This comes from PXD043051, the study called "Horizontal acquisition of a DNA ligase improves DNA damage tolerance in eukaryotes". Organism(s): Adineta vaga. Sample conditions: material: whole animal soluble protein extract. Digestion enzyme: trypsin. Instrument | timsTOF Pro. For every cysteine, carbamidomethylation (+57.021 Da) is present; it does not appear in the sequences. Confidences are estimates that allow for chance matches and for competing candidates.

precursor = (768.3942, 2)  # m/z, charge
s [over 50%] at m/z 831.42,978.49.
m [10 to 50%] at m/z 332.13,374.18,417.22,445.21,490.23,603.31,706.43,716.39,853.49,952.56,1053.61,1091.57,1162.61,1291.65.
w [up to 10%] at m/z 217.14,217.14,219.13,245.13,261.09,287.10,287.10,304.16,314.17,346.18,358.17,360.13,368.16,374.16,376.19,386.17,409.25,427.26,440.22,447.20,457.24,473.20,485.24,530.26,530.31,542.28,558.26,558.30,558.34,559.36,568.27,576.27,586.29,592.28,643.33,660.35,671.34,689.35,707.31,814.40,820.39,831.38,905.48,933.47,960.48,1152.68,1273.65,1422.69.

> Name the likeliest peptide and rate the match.
IMEAIFDLLGEER
Estimated confidence: near certain

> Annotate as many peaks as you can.
  217.14 a2
  245.13 b2
  261.09 int ME
  304.16 y2
  314.17 int EAI
  332.13 int MEA
  346.18 a3
  374.18 b3
  376.19 int IFD
  417.22 a4
  445.21 b4
  473.20 y4-NH3
  490.23 y4
  558.30 b5
  586.29 y5-NH3
  603.31 y5
  716.39 y6
  814.40 y7-NH3
  820.39 b7
  831.42 y7
  905.48 a8
  933.47 b8
  960.48 y8-H2O
  978.49 y8
  1091.57 y9
  1162.61 y10
  1273.65 y11-H2O
  1291.65 y11
  1422.69 y12